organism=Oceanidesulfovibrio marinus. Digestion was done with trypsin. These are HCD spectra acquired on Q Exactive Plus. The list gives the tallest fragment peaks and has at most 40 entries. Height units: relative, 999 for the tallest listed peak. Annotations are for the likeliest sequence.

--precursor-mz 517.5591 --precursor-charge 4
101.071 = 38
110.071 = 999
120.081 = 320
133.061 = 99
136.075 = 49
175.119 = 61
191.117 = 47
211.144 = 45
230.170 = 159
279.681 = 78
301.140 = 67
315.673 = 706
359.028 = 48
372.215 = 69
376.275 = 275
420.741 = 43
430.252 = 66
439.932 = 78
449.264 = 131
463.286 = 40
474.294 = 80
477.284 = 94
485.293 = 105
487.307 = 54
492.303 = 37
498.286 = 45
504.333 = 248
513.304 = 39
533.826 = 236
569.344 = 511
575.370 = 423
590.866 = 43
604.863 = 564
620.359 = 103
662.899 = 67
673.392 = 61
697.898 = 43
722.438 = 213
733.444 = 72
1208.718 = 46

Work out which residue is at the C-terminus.
That is lysine (K).

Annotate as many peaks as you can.
101.07 -> Imm-Q, 110.07 -> Imm-H, 120.08 -> Imm-F, 211.14 -> int. IP, 230.17 -> whole tag, 315.67 -> b3++, 372.22 -> b4++, 376.28 -> y1, 420.74 -> b5++, 430.25 -> y5++, 449.26 -> b10+++, 477.28 -> b6++, 487.31 -> y2-NH3, 498.29 -> b11+++, 504.33 -> y2, 513.30 -> precursor-NH3++++, 533.83 -> b7++, 569.34 -> b8++, 575.37 -> y3, 604.86 -> b9++, 662.90 -> y10++, 673.39 -> b10++, 722.44 -> y4, 1208.72 -> b9

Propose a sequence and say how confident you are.
#1 [+229.1629]-REDIPLLAAHFAQK[+229.1629] 0.99

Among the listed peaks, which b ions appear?
b3, b4, b5, b6, b7, b8, b9, b10 and b11.

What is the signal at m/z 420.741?
That peak, m/z 420.741, is b5++: the first 5 residues (REDIP), charge 2+.

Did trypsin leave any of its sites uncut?
Missed cleavage count: 1; located after R1.

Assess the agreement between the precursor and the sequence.
Expected m/z 517.5583; deviation +1.5 ppm.